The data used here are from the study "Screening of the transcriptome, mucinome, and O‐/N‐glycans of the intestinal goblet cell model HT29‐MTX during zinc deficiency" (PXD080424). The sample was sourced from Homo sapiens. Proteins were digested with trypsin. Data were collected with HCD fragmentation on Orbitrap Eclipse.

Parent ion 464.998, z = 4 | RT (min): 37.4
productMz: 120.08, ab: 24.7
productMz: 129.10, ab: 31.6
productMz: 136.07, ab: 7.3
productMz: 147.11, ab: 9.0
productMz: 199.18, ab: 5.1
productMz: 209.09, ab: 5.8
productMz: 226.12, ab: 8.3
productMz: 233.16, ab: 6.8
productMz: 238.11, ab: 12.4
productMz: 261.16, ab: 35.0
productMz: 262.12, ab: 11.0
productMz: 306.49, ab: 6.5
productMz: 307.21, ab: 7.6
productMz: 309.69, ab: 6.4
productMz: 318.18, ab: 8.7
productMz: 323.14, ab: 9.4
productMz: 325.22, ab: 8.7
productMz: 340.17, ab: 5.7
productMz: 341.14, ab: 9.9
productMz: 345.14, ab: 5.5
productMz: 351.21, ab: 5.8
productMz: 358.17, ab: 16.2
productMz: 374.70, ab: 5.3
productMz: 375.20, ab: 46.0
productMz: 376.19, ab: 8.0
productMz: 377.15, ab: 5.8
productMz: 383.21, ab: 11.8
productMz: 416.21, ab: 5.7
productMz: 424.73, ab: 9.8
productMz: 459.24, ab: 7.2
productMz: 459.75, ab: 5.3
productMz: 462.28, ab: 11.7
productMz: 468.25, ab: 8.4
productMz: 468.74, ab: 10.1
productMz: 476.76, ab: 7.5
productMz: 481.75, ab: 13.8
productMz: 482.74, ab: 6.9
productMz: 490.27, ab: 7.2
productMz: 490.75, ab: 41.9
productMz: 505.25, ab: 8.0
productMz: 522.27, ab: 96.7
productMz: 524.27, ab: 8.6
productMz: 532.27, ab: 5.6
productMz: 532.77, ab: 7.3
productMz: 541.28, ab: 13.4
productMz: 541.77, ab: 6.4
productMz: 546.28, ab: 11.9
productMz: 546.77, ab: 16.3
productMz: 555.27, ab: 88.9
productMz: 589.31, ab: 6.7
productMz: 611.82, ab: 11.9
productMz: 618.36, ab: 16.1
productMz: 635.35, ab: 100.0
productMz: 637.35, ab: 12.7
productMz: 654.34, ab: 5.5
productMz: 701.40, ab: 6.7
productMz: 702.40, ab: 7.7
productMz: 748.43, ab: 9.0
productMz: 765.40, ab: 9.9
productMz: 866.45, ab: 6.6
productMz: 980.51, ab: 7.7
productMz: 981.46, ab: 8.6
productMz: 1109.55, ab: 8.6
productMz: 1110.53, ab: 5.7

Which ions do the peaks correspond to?
ion	m/z
y1+	147.11
y2+	261.16
y3+	375.20
y4+	522.27
y5+	635.35
y5++	318.18
y6+	748.43
b3+	325.22
b4+	462.28
b6++	309.69
b7++	383.21
b8+	866.45
b9+	980.51
b9++	490.75
b10+	1109.55
b10++	555.27
b11++	611.82
y1-H2O+	129.10
y3-NH3+	358.17
y4-NH3+	505.25
b3-H2O+	307.21
b7-NH3++	374.70
b8-H2O++	424.73
b9-H2O++	481.75
int(FN)	262.12
F immonium	120.08

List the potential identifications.
KPVHGVM[Oxidation]TNEIIFNNK [99%]

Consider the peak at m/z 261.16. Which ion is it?
That's y2+ at m/z 261.16, in other words the last 2 residues (NK), charge 1+.

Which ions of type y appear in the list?
y1, y2, y3, y4, y5 and y6.

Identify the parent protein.
Mucin-5AC (MUC5AC, P98088), residues 4993 to 5008.